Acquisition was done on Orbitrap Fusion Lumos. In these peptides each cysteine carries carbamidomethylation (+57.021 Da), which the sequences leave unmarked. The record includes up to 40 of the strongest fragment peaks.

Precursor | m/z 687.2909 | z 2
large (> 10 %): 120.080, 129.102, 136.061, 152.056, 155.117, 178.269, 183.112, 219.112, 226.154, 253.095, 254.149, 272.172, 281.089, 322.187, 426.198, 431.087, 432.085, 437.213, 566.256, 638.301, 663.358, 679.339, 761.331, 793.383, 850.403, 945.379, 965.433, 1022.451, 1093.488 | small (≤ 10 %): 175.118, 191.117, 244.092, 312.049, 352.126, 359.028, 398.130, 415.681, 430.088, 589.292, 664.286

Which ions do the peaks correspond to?
175.12 [y(1)], 322.19 [y(2)], 437.21 [y(3)], 566.26 [y(4)], 679.34 [y(5)], 793.38 [y(6)], 850.40 [y(7)], 965.43 [y(8)], 1022.45 [y(9)], 1093.49 [y(10)], 281.09 [b(2)], 352.13 [b(3)], 183.11 [b(2)-98], 254.15 [b(3)-98], 426.20 [b(5)-98], 253.10 [a(2)], 638.30 [p-98^2], 244.09 [int. AGD], 120.08 [imm. F]

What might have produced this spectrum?
S(+79.97)IAGDGNIEDFR
Confidence: high

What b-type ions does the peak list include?
b2 and b3.

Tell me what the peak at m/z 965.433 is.
The ion observed at m/z 965.433 is y(8). It represents the last 8 residues (DGNIEDFR), charge 1+.